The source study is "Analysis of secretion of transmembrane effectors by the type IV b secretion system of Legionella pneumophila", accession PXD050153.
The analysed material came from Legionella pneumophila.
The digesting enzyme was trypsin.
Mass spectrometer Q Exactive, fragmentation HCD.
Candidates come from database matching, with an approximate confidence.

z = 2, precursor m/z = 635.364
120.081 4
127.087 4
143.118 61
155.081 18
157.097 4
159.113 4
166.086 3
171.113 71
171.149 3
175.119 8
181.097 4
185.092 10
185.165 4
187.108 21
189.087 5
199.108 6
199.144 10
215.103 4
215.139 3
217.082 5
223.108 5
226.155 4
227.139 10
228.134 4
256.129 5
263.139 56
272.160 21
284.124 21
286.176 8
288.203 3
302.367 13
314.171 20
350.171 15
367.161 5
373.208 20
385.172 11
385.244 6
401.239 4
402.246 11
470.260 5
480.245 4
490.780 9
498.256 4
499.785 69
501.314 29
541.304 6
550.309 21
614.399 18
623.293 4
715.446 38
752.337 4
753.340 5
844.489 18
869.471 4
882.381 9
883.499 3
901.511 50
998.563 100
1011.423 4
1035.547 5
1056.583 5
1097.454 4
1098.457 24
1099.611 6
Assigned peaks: y1 at 175.119, y2 at 288.203, y3 at 402.246, y4 at 501.314, y5 at 614.399, y6 at 715.446, y7 at 844.489, y8 at 901.511, y9 at 998.563, y9²⁺ at 499.785, y10 at 1099.611, y10²⁺ at 550.309, b2 at 171.113, b3 at 272.160, y8-H2O at 883.499, y9-H2O²⁺ at 490.780, y10-H2O²⁺ at 541.304, a2 at 143.118, int PG-CO at 127.087, int PG at 155.081, int TP-H2O at 181.097, int TP at 199.108, int IT at 215.139, int NL at 228.134, int TPG at 256.129, int PGE at 284.124, int TPGE at 385.172, int PGETI at 498.256
Peptide matches: {"GITPGETIVNLR": 0.99}
Mods: none
Theoretical neutral mass: 1268.7089 Da
Backbone bonds with an ion: 10 of 11
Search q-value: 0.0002
Measured neutral mass: 1268.713 Da
Order not shown by the fragments: G1-I2